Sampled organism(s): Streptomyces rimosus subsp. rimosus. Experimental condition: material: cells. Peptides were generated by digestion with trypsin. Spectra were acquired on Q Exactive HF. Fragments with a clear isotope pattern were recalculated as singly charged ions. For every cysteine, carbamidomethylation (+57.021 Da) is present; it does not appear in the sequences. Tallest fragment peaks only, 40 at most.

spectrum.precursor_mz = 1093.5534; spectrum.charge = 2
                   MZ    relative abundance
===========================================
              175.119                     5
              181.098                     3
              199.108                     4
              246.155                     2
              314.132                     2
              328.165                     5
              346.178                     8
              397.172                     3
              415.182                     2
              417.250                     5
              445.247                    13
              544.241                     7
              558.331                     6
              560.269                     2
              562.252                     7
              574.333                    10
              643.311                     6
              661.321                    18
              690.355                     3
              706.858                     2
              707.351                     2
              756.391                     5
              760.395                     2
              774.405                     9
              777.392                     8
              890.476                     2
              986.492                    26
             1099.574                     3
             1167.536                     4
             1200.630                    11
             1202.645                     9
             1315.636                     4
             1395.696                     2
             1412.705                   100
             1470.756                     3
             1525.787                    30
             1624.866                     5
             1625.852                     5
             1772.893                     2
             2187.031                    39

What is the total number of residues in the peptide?
A total of 20 residues.

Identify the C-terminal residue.
R, arginine.

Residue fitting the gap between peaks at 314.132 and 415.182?
They sit 101.050 apart, and that matches threonine (T) (residue mass 101.048).

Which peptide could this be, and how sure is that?
TDPTFVLPDTIPEADKAEAR - very strong, 98%

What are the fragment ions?
175.119 is y1, 181.098 is int(PT-H2O), 199.108 is int(PT), 246.155 is y2, 314.132 is b3, 328.165 is int(PTF-H2O), 346.178 is int(PTF), 397.172 is b4-H2O, 415.182 is b4, 445.247 is int(PTFV), 544.241 is b5-H2O, 558.331 is int(PTFVL), 562.252 is b5, 574.333 is y5, 643.311 is b6-H2O, 661.321 is b6, 706.858 is y13++, 756.391 is b7-H2O, 760.395 is y7, 774.405 is b7, 986.492 is b9, 1099.574 is y10, 1200.630 is b11, 1315.636 is y12, 1395.696 is y13-NH3, 1412.705 is y13, 1525.787 is y14, 1624.866 is y15